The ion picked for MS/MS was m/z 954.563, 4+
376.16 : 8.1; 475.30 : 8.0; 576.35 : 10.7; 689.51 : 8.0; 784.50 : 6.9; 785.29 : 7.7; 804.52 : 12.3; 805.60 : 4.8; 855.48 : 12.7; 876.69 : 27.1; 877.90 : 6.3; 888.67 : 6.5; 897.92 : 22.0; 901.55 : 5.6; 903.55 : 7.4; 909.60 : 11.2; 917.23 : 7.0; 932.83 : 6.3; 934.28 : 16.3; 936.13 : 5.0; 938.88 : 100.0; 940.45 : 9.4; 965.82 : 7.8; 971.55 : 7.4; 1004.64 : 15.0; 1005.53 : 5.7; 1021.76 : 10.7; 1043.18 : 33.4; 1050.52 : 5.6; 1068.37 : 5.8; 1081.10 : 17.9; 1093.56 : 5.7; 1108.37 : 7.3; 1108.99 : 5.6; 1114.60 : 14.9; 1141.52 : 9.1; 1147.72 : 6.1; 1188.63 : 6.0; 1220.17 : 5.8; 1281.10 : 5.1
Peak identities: -
Hits: no reliable match
Neutral mass: 3814.223 Da

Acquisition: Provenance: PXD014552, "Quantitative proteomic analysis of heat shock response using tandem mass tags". The sample was obtained from Saccharomyces cerevisiae. Recorded for this sample: run type: fraction series; method: TMT 2-plex, multinotch SPS-MS3, Orbitrap Fusion; fraction: super-fraction 9. MS2 resolution: low (0.5 m/z tolerance).